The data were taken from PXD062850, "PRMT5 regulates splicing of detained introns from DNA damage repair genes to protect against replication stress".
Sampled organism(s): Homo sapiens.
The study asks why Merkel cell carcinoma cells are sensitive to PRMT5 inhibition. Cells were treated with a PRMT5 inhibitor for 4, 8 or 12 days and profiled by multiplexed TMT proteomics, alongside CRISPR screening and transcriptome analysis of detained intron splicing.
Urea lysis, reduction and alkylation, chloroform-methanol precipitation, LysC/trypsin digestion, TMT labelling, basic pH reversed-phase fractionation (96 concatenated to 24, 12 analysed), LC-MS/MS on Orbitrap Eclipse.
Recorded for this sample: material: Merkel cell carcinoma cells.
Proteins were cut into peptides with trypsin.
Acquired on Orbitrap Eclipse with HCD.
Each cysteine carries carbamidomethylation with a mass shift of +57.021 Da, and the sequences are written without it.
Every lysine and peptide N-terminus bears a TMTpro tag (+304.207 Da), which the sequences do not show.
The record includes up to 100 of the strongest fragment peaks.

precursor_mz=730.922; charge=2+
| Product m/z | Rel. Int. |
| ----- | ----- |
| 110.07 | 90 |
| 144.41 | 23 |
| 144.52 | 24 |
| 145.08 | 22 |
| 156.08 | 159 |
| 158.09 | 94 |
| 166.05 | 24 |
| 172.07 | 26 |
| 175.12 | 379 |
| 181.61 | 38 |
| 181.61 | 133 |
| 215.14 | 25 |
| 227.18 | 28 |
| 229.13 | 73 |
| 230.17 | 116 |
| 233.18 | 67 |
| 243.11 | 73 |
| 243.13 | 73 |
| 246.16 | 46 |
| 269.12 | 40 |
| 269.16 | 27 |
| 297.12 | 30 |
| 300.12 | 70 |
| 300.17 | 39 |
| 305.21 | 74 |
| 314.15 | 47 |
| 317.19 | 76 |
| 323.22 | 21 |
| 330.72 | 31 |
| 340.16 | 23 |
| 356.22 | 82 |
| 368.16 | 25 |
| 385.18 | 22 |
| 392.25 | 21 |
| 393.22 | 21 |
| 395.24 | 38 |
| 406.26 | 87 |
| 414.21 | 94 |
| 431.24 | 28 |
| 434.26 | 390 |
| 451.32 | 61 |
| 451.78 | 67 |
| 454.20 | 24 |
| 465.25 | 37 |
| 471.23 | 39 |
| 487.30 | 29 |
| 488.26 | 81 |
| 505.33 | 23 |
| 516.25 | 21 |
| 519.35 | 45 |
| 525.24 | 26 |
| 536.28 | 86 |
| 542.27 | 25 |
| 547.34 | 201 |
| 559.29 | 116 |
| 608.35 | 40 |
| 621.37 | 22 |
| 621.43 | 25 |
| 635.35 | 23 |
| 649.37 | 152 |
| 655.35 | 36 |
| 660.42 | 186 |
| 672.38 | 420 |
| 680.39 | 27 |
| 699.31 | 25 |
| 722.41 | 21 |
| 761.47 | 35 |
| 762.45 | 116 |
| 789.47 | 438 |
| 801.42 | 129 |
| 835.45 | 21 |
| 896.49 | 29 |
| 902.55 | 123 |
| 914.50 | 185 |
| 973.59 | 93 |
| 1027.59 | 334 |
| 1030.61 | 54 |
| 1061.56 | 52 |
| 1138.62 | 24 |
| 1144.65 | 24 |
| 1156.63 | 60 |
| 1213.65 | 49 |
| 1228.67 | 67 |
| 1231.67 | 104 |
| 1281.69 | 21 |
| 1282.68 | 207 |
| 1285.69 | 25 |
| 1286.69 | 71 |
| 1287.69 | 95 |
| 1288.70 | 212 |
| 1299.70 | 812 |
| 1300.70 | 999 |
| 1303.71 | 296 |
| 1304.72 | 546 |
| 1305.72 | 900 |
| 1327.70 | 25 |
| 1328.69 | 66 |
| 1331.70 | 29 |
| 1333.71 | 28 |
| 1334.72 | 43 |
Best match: EILELAGNAAR - 0.99
Molecular formula: C57[13C]7H110N16[15N]2O20
Calculated mass: 1459.8319 Da
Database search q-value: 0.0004
Neutral mass: 1459.829 Da
Specificity: one end was not made by the enzyme
Peak identities:
mz,ion
158.09,y1-NH3
175.12,y1
229.13,y2-NH3
243.11,AGN internal
246.16,y2
300.17,y3-NH3
305.21,tag ion
314.15,AGNA internal
317.19,y3
356.22,ILE internal
406.26,a1
414.21,y4-NH3
431.24,y4
434.26,b1
471.23,y5-NH3
488.26,y5
519.35,a2
542.27,y6-NH3
547.34,b2
559.29,y6
655.35,y7-NH3
660.42,b3
672.38,y7
722.41,precursor-NH3++
761.47,a4
789.47,b4
801.42,y8
896.49,y9-H2O
902.55,b5
914.50,y9
973.59,b6
1027.59,y10
1030.61,b7
1144.65,b8